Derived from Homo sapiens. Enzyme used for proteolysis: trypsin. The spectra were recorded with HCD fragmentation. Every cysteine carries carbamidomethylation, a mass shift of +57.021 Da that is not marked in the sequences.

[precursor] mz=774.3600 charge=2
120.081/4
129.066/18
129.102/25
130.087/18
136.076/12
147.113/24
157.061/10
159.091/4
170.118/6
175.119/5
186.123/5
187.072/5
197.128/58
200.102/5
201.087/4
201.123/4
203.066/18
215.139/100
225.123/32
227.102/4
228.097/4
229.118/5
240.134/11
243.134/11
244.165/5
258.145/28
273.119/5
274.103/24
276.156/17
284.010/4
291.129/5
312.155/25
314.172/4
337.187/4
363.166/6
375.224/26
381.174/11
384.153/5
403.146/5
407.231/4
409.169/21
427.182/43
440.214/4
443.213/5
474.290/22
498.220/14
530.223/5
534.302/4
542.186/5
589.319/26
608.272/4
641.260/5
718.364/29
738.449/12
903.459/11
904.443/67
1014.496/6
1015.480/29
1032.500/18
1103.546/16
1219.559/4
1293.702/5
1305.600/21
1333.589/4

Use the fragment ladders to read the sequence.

Taking the precursor at m/z 774.3600 with its charge of 2+, we get a neutral mass of 1546.705 Da.

y-ion ladder, read starting at the C-terminus, from H2O plus a proton (19.018):
y1 147.113: +128.095 = K
y2 276.156: +129.043 = possibly E
y3 375.224: +99.068 = V
y4 474.290: +99.066 = V
y5 589.319: +115.029 = D
y6 718.364: +129.045 = E
y7 904.443: +186.079 = W
y8 1032.500: +128.057 = Q
y9 1103.546: +71.046 = A
y11 1305.600: +202.054 = a gap that fits D + S (order open)
From the final y ion to the full peptide (MH+): 242.11 = a gap that fits E + L/I, or N + Q (order open)

Result: [242.11 Da][202.054 Da]AQWEDVV[129.043 Da]K, incomplete where a mass is shown.

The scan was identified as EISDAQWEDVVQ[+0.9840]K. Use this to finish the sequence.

242.11 = EI (calculated 242.127)
202.054 = SD (calculated 202.059)
129.043 = Q[+0.9840] (calculated 129.043)
Its calculated mass is 1546.715 Da, and the precursor gives 1546.705.

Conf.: 0.90
Assigned peaks: 215.139 (a2), 904.443 (y7), 427.182 (b4-H2O), 225.123 (b2-H2O), 1015.480 (y8-NH3), 718.364 (y6), 258.145 (y2-H2O), 589.319 (y5), 375.224 (y3), 129.102 (y1-H2O), 312.155 (b3-H2O), 147.113 (y1), 274.103 (internal SDA), 474.290 (y4), 1305.600 (y11), 203.066 (internal SD), 1032.500 (y8), 130.087 (y1-NH3), 276.156 (y2), 1103.546 (y9), 498.220 (b5-H2O), 243.134 (b2), 1014.496 (y8-H2O), 187.072 (internal DA), 200.102 (internal AQ), 443.213 (internal EDVV), 530.223 (internal WEDV), 229.118 (internal VQ[+0.9840]), 314.172 (internal DVV), 159.091 (W immonium), 201.123 (internal IS)